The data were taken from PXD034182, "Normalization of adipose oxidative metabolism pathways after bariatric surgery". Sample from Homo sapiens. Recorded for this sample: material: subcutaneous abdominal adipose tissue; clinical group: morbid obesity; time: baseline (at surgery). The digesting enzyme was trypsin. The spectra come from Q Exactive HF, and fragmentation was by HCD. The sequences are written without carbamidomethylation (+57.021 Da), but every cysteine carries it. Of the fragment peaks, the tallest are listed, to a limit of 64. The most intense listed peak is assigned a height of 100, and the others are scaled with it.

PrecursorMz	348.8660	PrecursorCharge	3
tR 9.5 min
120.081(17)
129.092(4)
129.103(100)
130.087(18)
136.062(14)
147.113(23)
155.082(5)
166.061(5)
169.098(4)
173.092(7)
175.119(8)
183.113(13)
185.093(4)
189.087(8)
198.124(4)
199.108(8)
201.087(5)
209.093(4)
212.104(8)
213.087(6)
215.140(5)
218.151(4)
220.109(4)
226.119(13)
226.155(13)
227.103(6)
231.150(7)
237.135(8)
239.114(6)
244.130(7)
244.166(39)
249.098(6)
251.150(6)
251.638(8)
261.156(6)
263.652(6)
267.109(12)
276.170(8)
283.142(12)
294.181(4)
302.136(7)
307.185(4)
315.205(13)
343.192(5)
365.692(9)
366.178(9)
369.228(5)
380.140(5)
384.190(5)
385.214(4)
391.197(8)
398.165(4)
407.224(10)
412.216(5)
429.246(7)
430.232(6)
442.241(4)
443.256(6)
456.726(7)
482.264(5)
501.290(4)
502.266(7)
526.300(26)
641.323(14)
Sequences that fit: {"KFKDPNAPK": 0.99}
Precursor mass error: -0.2 ppm; Explained intensity: 54%; Cleavages seen: 7 of 8; Measured neutral mass: 1043.576 Da
Fragment matches: 120.081 (imm(F)), 129.103 (y(1)-H2O), 130.087 (y(1)-NH3), 147.113 (y(1)), 226.155 (y(2)-H2O), 244.166 (y(2)), 251.638 (b(4)-NH3 2+), 263.652 (y(5) 2+), 276.170 (b(2)), 283.142 (internal PNA), 315.205 (y(3)), 343.192 (p-NH3 3+), 385.214 (y(7) 2+), 391.197 (internal FKD), 398.165 (internal DPNA), 412.216 (y(4)-NH3), 429.246 (y(4)), 502.266 (b(4)-NH3), 526.300 (y(5)), 641.323 (y(6))